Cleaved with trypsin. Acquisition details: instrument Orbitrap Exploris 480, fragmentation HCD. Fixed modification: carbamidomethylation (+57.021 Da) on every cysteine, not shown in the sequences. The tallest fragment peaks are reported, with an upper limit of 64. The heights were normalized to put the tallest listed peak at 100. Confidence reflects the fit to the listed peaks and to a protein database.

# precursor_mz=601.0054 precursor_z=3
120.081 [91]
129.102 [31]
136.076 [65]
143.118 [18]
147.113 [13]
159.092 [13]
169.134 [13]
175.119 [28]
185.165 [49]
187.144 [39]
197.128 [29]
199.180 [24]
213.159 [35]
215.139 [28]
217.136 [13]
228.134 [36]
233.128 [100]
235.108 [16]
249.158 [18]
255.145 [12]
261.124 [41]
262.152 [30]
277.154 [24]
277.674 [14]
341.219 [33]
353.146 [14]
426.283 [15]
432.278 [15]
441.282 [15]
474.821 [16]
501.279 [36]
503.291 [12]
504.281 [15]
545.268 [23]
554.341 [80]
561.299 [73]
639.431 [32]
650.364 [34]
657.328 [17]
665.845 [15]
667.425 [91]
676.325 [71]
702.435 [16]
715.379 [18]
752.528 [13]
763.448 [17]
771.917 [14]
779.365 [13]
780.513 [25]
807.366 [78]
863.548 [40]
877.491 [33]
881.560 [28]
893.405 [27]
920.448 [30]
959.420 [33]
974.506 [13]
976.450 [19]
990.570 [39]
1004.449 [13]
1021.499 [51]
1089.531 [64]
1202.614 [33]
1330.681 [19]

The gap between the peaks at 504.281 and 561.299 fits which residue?
The gap comes to 57.018. The residue that fits is glycine (G), residue mass 57.021.

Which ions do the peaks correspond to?
y1 +R: 175.119
y2 +S: 262.152
y4 +LE: 504.281
y5 +G: 561.299
y6 +D: 676.325
y7 +M: 807.366
y8 +L: 920.448
y9 +T: 1021.499
b4: 426.283
b5 +Q: 554.341
b5++: 277.674
b6 +L: 667.425
b7 +L: 780.513
b8 +T: 881.560
b8++: 441.282
y13-NH3++: 715.379
b2-NH3++: 120.081
b8-H2O: 863.548
b8-H2O++: 432.278
a6: 639.431

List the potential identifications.
1. RVVAQLLTLMDGLESR, very high, 99%
Looks chimeric with: IVINIFGGITR, 2+, precursor 601.87. Ions: b2 213.159, y5 503.291, y6 650.364, y7 763.448, y8 877.491, y9 990.570